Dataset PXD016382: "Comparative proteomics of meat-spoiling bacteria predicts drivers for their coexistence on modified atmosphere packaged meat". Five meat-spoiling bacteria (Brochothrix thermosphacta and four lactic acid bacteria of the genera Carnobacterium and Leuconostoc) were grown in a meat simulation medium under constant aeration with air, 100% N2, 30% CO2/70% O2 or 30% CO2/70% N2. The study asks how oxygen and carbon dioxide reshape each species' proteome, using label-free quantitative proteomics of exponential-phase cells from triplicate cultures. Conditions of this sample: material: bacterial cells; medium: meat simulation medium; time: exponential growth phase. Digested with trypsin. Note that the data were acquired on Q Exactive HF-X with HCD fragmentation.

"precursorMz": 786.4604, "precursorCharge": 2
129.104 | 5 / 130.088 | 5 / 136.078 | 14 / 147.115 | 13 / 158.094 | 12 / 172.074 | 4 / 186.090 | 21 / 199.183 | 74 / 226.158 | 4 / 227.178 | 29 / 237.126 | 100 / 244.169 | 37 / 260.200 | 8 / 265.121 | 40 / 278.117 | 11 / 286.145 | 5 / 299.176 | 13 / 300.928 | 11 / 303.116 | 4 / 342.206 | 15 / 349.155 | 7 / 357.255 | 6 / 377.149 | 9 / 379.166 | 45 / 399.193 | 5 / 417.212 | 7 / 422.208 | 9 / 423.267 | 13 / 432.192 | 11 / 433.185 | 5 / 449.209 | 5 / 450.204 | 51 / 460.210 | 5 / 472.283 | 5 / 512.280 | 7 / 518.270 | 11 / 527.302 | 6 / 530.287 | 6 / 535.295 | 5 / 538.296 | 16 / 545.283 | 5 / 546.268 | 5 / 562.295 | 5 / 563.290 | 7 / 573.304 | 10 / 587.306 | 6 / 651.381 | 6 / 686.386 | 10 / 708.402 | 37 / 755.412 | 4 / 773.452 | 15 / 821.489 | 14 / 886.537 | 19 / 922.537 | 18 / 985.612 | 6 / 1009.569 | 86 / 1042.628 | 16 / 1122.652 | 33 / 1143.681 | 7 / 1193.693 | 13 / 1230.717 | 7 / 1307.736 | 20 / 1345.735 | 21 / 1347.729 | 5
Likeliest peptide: IIDSTGVLSLTDIPK
Confidence: 99%
Monoisotopic mass: 1570.8818 Da; Explained intensity: 30%; Source protein: Dihydrolipoyl dehydrogenase (lpdA, A0A9Q3SX61); Species: Leuconostoc gasicomitatum
Marked peaks:
199.183 → a2
244.169 → y2
227.178 → b2
1345.735 → y13
886.537 → y8
1042.628 → y10
773.452 → y7
342.206 → b3
147.115 → y1
686.386 → b7
1230.717 → y12
512.280 → b5-H2O
1143.681 → y11
357.255 → y3
985.612 → y9
587.306 → b6
530.287 → b5
129.104 → y1-H2O
130.088 → y1-NH3
472.283 → y4
226.158 → y2-H2O
Likely also present: TYNAISTIGLDYLK [z=2] - y2 260.200, b2 265.121, b3 379.166, y3 423.267, b4 450.204, y4 538.296, b5 563.290, y5 651.381, y6 708.402, y7 821.489, y8 922.537, y9 1009.569, y10 1122.652, y11 1193.693, y12 1307.736